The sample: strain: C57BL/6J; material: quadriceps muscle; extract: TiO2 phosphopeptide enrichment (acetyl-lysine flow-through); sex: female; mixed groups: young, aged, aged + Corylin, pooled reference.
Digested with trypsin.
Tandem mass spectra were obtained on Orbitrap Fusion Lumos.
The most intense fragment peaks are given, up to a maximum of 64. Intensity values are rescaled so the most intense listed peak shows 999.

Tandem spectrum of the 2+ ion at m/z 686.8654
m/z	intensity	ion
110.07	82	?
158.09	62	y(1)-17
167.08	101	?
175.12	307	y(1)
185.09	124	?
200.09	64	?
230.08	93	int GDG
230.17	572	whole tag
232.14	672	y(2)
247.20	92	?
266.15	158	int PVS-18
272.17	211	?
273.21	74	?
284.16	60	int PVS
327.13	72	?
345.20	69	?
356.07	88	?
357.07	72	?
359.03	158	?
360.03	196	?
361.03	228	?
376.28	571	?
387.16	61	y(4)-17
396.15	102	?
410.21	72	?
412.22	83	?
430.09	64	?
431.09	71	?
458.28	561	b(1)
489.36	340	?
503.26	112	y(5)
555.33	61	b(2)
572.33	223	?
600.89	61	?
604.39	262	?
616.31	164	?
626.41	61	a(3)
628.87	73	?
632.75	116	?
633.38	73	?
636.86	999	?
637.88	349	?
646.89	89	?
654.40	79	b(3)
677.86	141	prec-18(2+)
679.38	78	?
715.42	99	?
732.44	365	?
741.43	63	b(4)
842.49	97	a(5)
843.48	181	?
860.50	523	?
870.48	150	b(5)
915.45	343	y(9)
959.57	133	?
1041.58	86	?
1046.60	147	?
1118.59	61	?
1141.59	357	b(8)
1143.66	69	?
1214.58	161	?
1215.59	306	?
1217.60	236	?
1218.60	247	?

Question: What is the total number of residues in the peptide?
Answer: A total of 10 residues.

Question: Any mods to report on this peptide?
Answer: Yes. Present: a TMT 6/10/11-plex tag on the N-terminus and succinylation on K1.

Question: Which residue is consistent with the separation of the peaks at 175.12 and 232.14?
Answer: The gap is 57.02, which matches glycine (G), residue mass 57.02.

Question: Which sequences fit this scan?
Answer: [TMT6plex]-K[Succinyl]PVSEVGDGR
Probability correct: 90%

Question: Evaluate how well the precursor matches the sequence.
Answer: Against the calculated m/z of 686.8671, the error is -2.5 ppm.

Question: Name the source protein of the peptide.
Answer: Titin (Ttn, A2ASS6), residues 30767 to 30776.

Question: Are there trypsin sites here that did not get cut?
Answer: It has none.

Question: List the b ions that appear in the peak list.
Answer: b1, b2, b3, b4, b5 and b8.